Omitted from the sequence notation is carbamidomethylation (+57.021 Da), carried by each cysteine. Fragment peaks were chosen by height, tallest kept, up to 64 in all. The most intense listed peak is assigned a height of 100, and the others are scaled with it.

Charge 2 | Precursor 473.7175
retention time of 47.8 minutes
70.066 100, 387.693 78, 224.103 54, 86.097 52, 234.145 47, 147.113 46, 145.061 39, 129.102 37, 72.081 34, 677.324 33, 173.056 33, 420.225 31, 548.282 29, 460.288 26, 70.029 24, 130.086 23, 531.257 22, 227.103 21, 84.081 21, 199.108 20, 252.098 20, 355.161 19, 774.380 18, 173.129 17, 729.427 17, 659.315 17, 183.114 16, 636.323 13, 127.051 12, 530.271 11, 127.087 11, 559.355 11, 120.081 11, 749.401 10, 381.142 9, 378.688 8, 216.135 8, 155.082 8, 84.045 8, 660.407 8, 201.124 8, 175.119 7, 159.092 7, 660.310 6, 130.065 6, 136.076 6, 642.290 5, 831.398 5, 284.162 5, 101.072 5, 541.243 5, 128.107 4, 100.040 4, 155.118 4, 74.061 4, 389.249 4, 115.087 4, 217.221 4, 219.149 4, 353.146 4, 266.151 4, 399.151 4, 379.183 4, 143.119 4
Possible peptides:
- N(deam)GPEQWSK [near certain, 99%]
PTMs: deamidation on N1; Theoretical neutral mass: 945.4192 Da; Precursor error: +1.3 ppm; Matched intensity: 66%; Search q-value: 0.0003; Species: Homo sapiens; Precursor neutral mass: 945.420 Da
Peak labels:
ion	m/z
imm. P	70.066
imm. E-H2O	84.045
imm. K-NH3	84.081
imm. Q	101.072
GP-CO internal	127.087
y1-H2O+	129.102
y1-NH3+	130.086
a2+	145.061
y1+	147.113
GP internal	155.082
imm. W	159.092
b2+	173.056
PE-CO internal	199.108
y2-H2O+	216.135
PE internal	227.103
y2+	234.145
b3-H2O+	252.098
PEQ internal	355.161
y6-H2O++	378.688
y6-NH3++	379.183
b4-H2O+	381.142
y6++	387.693
b4+	399.151
y3+	420.225
y4-H2O+	530.271
y4-NH3+	531.257
PEQW internal	541.243
y4+	548.282
y5-H2O+	659.315
y5+	677.324
y6+	774.380
y7+	831.398

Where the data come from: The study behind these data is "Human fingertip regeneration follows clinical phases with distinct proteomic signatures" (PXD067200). Origin (species): Homo sapiens. Sample conditions: material: wound fluid; clinical group: fingertip amputation wound; treatment: silicone finger cap. The enzyme used for digestion was trypsin. For these measurements the instrument was Q Exactive HF.